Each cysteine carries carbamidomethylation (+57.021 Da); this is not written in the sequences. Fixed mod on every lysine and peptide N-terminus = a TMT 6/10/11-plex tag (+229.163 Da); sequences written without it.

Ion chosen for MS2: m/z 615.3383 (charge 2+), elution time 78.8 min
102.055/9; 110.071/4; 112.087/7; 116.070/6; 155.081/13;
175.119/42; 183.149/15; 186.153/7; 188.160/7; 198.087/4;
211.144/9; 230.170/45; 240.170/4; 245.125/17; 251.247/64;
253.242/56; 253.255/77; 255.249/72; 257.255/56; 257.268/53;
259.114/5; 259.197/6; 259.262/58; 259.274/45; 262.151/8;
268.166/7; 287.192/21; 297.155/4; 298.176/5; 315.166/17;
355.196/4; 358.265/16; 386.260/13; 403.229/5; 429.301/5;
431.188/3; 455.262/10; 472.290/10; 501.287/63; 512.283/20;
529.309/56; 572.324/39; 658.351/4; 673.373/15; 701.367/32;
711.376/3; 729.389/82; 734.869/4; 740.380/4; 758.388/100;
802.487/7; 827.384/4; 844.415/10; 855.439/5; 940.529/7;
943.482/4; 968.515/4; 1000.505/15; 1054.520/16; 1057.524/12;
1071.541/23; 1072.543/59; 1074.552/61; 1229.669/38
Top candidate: GVDAEGPLSR (very high)
Molecular formula: C49[13C]4H89N14[15N]O18 | Bonds covered: 9 of 9 | Source protein: ADAM10 endopeptidase (MGAL_10B037494, A0A8B6G2M1) | Protein positions: 631-640
Labelled peaks: 758.388 is b6 | 729.389 is y7 | 501.287 is b3 | 529.309 is y5 | 230.170 is intact tag | 175.119 is y1 | 572.324 is b4 | 1229.669 is prec | 701.367 is b5 | 287.192 is b1 | 512.283 is y5-NH3 | 245.125 is y2-NH3 | 358.265 is a2 | 673.373 is a5 | 386.260 is b2 | 455.262 is y4-NH3 | 844.415 is y8 | 472.290 is y4 | 102.055 is imm(E) | 262.151 is y2 | 112.087 is imm(R-NH3) | 268.166 is int(GPL) | 259.197 is a1 | 855.439 is b7 | 298.176 is int(PLS) | 740.380 is b6-H2O | 658.351 is y6 | 355.196 is int(GPLS) | 943.482 is y9 | 827.384 is y8-NH3 | 711.376 is y7-H2O

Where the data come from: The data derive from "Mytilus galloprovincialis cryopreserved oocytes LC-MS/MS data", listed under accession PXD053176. This one is from Mytilus galloprovincialis. The sample: material: oocytes; multiplexed conditions: seawater control, DMSO 1.5 M, ethylene glycol 1.5 M, each cryoprotectant with flash freezing or monitored slow freezing; fraction: 2. The proteins had been digested by trypsin. Instrument for these spectra: LTQ Orbitrap Elite.